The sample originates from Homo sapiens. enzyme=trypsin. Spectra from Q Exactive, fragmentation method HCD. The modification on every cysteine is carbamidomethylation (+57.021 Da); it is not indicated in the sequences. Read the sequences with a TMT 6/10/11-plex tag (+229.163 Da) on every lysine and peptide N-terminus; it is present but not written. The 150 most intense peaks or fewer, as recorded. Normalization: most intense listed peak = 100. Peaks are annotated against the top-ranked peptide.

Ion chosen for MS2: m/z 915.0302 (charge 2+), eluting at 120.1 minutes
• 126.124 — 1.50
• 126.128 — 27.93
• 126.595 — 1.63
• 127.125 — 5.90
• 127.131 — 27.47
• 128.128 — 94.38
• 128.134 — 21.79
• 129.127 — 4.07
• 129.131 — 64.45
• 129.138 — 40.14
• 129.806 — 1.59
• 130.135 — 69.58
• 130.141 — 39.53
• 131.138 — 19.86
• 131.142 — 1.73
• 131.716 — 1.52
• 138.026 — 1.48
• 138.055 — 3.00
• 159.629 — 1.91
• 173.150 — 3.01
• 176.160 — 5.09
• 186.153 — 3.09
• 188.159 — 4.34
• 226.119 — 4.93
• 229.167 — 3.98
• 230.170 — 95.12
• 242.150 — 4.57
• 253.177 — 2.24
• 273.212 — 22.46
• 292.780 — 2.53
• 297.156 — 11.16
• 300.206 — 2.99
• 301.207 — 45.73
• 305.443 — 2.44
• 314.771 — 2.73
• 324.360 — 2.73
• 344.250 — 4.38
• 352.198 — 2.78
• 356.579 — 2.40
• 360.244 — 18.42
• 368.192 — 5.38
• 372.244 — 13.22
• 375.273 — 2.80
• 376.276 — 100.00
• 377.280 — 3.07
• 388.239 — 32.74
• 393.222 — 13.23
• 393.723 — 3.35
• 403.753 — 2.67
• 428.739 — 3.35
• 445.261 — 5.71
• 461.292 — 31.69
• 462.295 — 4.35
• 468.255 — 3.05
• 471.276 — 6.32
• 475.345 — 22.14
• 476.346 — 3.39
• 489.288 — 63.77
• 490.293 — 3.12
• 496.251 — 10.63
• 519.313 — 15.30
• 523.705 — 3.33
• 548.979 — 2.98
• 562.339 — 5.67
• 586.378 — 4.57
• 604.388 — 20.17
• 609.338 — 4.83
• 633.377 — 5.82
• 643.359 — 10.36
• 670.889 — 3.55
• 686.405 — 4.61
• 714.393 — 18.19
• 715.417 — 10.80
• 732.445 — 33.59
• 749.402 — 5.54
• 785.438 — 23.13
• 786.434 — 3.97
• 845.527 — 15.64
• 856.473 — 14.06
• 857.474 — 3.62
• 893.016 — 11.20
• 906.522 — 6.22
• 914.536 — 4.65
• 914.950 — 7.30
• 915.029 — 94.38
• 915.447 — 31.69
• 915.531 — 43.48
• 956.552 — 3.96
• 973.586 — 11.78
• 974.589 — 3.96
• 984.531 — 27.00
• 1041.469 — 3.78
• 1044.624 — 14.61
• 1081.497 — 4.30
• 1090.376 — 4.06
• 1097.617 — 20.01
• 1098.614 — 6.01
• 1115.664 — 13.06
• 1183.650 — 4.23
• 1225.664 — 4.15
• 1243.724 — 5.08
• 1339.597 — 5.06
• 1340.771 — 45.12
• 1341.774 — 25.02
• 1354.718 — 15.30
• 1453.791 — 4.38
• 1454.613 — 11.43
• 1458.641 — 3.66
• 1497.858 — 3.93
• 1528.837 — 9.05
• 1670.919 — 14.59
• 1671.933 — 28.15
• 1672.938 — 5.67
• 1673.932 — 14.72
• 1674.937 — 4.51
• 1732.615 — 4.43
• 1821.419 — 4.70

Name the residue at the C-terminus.
K (lysine).

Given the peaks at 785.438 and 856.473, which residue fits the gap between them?
Between the peaks lies a gap of 71.035, matching alanine (A), for which the residue mass is 71.037.

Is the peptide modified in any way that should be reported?
Negative.

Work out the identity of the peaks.
ion	m/z
tag reporter	126.124
tag reporter	126.128
tag reporter	127.125
tag reporter	127.131
tag reporter	128.128
tag reporter	128.134
tag reporter	129.127
tag reporter	129.131
tag reporter	129.138
tag reporter	130.135
tag reporter	130.141
tag reporter	131.138
tag reporter	131.142
internal PGA	226.119
intact tag	230.170
internal QI	242.150
a1	273.212
internal PGAA	297.156
b1	301.207
a2	360.244
internal PGAAA	368.192
y1	376.276
y1 13C	377.280
b2	388.239
a3	461.292
a3 13C	462.295
b3-H2O	471.276
y2	475.345
y2 13C	476.346
b3	489.288
b3 13C	490.293
internal PGAAAQ	496.251
y3-H2O	586.378
y3	604.388
b5	643.359
y11^2+	670.889
a6	686.405
b6	714.393
y4-NH3	715.417
y4	732.445
b7	785.438
b7 13C	786.434
y5	845.527
b8	856.473
b8 13C	857.474
prec-NH3^2+	906.522
prec^2+	915.029
prec^2+ 13C	915.531
y6-NH3	956.552
y6	973.586
y6 13C	974.589
b9	984.531
y7	1044.624
b10	1097.617
b10 13C	1098.614
y8	1115.664
b11	1225.664
y10	1243.724
y11	1340.771
y11 13C	1341.774
b12	1354.718
b13	1453.791
y13	1528.837

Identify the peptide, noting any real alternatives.
#1 ASTPGAAAQIQEVK (99%)

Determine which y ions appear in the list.
y1, y2, y3, y4, y5, y6, y7, y8, y10, y11 and y13.

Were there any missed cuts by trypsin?
Missed cleavages: none.

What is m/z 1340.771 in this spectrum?
m/z 1340.771 is labelled y11, which refers to the last 11 residues (PGAAAQIQEVK), charge 1+.